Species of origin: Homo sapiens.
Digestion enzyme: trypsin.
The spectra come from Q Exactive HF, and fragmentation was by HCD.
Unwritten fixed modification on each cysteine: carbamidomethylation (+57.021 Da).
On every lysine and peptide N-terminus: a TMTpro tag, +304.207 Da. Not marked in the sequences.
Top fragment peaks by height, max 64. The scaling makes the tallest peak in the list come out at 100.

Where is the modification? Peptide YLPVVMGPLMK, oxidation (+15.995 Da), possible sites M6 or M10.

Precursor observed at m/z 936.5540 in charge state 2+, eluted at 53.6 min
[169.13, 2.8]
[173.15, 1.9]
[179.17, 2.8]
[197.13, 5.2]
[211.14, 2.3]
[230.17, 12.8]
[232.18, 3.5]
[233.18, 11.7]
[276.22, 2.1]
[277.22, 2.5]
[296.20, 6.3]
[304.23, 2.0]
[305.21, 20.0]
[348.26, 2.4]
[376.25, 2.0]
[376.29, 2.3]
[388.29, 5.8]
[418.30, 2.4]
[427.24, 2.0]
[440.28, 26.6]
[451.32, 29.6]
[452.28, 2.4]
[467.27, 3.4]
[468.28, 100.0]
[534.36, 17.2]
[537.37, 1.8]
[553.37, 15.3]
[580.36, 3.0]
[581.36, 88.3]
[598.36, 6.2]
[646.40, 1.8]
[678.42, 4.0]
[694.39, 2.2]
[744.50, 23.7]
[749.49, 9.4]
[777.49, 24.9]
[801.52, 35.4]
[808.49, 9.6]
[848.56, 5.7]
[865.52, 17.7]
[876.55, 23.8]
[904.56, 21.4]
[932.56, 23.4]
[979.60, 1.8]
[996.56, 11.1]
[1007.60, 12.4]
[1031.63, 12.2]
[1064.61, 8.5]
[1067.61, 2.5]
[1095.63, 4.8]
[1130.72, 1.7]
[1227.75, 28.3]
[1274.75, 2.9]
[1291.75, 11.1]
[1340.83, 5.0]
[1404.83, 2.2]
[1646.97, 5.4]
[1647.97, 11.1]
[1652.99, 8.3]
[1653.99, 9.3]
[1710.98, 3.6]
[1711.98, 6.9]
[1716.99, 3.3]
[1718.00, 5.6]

The observation of y4 at 808.49, y5 at 865.52 and b6 at 1007.60 is consistent with M10 and inconsistent with M6. Site: M10. Peptide: YLPVVMGPLM[Oxidation]K.

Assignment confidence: near certain
Interpreted peaks:
  169.13 internal PV-CO
  197.13 internal PV
  211.14 internal LP
  296.20 internal PVV
  305.21 whole tag
  427.24 internal PVVM
  440.28 a1
  451.32 y1
  468.28 b1
  534.36 y2-CH4SO
  553.37 a2
  581.36 b2
  598.36 y2
  678.42 b3
  744.50 y4-CH4SO
  749.49 a4
  777.49 b4
  801.52 y5-CH4SO
  808.49 y4
  848.56 a5
  865.52 y5
  876.55 b5
  904.56 parent-CH4SO++
  932.56 y6-CH4SO
  979.60 a6
  996.56 y6
  1007.60 b6
  1031.63 y7-CH4SO
  1064.61 b7
  1095.63 y7
  1227.75 y9-CH4SO
  1274.75 b9
  1291.75 y9
  1340.83 y10-CH4SO
  1404.83 y10